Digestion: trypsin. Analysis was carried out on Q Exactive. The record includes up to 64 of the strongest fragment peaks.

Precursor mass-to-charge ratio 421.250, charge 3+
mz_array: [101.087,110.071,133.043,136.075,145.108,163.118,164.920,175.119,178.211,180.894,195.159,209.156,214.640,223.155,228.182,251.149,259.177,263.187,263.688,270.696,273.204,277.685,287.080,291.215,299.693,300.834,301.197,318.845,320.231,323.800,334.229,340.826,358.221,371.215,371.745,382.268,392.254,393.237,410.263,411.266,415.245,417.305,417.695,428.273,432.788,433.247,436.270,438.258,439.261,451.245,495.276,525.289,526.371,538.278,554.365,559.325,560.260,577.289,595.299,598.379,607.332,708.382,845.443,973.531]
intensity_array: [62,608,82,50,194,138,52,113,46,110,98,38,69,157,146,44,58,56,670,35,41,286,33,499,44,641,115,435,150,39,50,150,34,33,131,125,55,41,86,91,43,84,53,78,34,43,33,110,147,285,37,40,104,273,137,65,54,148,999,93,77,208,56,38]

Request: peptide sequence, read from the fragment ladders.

The neutral mass of the precursor (m/z 421.250, 3+) is 1260.728 Da.

y series from the C-terminal end, starting value H2O + H+ (19.018):
y1 291.215: +272.197 = K(+144.10)
y2 451.245: +160.030 = C(+57.02)
y3 538.278: +87.033 = S
y4 595.299: +57.021 = G
y5 708.382: +113.083 = L/I
y6 845.443: +137.061 = H
Last y ion to MH+: 416.29 = K(+144.10) with the terminal +144.10

b ladder as read from the N-terminus, with a proton (1.007) as the base:
b1 417.305: +416.298 = K(+144.10) with the terminal +144.10
b2 554.365: +137.060 = H

The match is the peptide [iTRAQ4plex]-K[iTRAQ4plex]HIGSC[Carbamidomethyl]K[iTRAQ4plex]. Its calculated mass is 1260.734 Da. Telling L from I takes more than these masses.

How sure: secure, 99%
Assigned peaks: 110.071 imm H, 133.043 imm C(cam), 145.108 cleaved tag, 209.156 b1^2, 223.155 HI-CO internal, 251.149 HI internal, 273.204 y1-H2O, 277.685 b2^2, 291.215 y1, 334.229 b3^2, 415.245 parent-H2O^3, 417.305 b1, 451.245 y2, 526.371 a2, 538.278 y3, 554.365 b2, 577.289 y4-H2O, 595.299 y4, 708.382 y5, 845.443 y6